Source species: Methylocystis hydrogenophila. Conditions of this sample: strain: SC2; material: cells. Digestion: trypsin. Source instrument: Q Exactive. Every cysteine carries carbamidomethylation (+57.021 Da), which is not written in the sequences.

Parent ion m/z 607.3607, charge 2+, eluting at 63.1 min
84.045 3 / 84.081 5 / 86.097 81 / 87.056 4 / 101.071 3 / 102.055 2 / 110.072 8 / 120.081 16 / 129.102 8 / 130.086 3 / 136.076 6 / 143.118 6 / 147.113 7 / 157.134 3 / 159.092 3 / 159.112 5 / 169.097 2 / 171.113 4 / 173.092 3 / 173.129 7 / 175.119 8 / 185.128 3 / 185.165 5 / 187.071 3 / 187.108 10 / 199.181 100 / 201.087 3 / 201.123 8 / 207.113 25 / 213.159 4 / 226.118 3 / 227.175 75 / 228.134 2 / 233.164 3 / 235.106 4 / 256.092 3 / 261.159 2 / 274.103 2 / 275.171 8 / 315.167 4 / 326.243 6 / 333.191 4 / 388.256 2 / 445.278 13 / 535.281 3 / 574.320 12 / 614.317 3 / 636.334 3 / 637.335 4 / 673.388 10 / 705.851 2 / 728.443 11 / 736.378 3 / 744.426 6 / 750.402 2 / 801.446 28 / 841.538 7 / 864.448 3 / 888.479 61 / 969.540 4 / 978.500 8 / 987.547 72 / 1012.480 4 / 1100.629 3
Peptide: LIVSGAVEGLGAK
Confidence: 0.99
Mods: none | Elemental formula: C54H96N14O17 | Error: -0.8 ppm | Cleavages seen: 11 of 12 | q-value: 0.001 | Protein match: Acetate kinase (ackA, A0ABX6ED77) | Position in protein: 29-41 | Measured neutral mass: 1212.707 Da | Stretches of unproven order: G11-A12
Fragment matches:
| m/z | ion |
|---|---|
| 84.045 | imm E-H2O |
| 84.081 | imm K-NH3 |
| 86.097 | imm L/I |
| 102.055 | imm E |
| 129.102 | y1-H2O |
| 130.086 | y1-NH3 |
| 143.118 | int(AV-CO) |
| 147.113 | y1 |
| 159.112 | int(VS-CO) |
| 169.097 | int(VS-H2O) |
| 171.113 | int(AV) |
| 185.165 | int(IV-CO) |
| 187.071 | int(EG) |
| 187.108 | int(VS) |
| 199.181 | a2 |
| 201.123 | y2-NH3 |
| 213.159 | int(IV) |
| 227.175 | b2 |
| 228.134 | int(GAV) |
| 275.171 | y3 |
| 315.167 | int(VSGA) |
| 326.243 | b3 |
| 388.256 | y4 |
| 445.278 | y5 |
| 574.320 | y6 |
| 673.388 | y7 |
| 744.426 | y8 |
| 801.446 | y9 |
| 888.479 | y10 |
| 969.540 | y11-H2O |
| 987.547 | y11 |
| 1100.629 | y12 |